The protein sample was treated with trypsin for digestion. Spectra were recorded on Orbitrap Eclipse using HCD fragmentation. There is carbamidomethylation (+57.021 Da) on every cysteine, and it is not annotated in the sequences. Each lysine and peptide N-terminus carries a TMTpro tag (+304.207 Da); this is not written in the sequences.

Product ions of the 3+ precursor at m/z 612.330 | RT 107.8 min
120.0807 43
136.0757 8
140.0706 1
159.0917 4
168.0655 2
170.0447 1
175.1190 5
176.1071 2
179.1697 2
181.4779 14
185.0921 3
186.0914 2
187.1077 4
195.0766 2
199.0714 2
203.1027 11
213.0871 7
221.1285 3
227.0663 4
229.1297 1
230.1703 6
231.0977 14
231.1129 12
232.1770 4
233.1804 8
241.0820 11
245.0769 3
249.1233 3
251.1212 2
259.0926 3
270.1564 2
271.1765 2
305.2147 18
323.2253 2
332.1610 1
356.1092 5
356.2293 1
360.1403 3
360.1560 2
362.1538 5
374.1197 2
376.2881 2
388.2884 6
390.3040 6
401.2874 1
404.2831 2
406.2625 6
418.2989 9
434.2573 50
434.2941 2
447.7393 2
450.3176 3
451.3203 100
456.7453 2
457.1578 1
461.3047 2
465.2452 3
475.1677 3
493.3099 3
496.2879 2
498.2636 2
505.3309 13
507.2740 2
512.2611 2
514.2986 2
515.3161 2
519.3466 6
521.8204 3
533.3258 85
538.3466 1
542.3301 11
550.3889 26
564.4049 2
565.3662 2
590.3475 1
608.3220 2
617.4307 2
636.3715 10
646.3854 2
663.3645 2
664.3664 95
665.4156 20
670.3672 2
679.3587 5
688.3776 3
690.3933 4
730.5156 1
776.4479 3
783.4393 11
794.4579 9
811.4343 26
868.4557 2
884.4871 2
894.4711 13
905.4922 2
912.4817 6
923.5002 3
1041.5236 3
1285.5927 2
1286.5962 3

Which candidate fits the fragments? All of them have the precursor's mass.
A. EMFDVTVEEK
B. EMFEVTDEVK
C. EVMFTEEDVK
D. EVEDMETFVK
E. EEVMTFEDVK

(C)

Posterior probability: 0.99
Matched peaks: 120.0807 (immonium F), 203.1027 (int. TE-CO), 213.0871 (int. TE-H2O), 221.1285 (int. FT-CO), 227.0663 (int. ED-H2O), 231.0977 (int. TE), 231.1129 (int. FT-H2O), 241.0820 (int. EE-H2O), 245.0769 (int. ED), 249.1233 (int. FT), 259.0926 (int. EE), 305.2147 (whole tag), 356.1092 (int. EED-H2O), 360.1403 (int. TEE), 374.1197 (int. EED), 406.2625 (a(1)), 434.2573 (b(1)), 434.2941 (y(1)-NH3), 451.3203 (y(1)), 475.1677 (int. TEED), 505.3309 (a(2)), 515.3161 (b(2)-H2O), 533.3258 (b(2)), 550.3889 (y(2)), 636.3715 (a(3)), 664.3664 (b(3)), 665.4156 (y(3)), 776.4479 (y(4)-H2O), 783.4393 (a(4)), 794.4579 (y(4)), 811.4343 (b(4)), 884.4871 (a(5)), 894.4711 (b(5)-H2O), 905.4922 (y(5)-H2O), 912.4817 (b(5)), 923.5002 (y(5)), 1041.5236 (b(6)), 1285.5927 (b(8)), 1286.5962 (b(8) isotope)